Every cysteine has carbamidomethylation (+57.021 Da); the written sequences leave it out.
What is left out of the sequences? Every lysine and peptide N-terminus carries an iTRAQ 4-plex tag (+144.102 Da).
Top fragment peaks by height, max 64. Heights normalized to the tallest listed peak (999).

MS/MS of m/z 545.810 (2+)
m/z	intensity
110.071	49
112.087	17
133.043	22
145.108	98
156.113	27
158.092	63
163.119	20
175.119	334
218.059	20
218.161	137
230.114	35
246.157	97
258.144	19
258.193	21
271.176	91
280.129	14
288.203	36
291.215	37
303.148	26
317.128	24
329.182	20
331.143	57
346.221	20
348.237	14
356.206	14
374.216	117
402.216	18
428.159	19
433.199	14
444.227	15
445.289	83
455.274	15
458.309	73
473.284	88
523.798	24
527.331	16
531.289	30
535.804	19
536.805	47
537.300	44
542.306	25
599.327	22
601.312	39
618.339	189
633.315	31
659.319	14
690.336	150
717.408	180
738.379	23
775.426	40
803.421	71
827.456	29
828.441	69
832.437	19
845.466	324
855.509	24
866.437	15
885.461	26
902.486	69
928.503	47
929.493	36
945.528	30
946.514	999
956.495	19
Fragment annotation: y1 = 175.12, y2 = 288.20, y4 = 458.31, y5 = 618.34, y6 = 717.41, y7 = 845.47, b1 = 246.16, b2 = 374.22, b3 = 473.28, b4 = 633.32, b5 = 690.34, b6 = 803.42, y1-NH3 = 158.09, y2-NH3 = 271.18, y5-NH3 = 601.31, y7-NH3 = 828.44, b2-H2O = 356.21, b3-H2O = 455.27, a1 = 218.16, a2 = 346.22, a3 = 445.29, a6 = 775.43, p-H2O++ = 536.81, p-NH3++ = 537.30, int CG = 218.06, int VCG = 317.13, int CGI = 331.14, int CGIL = 444.23, immonium R-NH3 = 112.09, immonium C(cam) = 133.04, tag ion = 145.11
Top hit: TQVCGILR
Confidence in the match: firm, 99%
Next best: none close
Theoretical neutral mass: 1089.6086 Da; Neutral mass: 1089.605 Da

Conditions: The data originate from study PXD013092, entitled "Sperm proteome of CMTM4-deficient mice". Material from Mus musculus was analysed. Recorded for this sample: material: sperm; itraq mix: Cmtm4 knockout and wild type. Proteins were cut into peptides with trypsin. Acquisition was done on Q Exactive.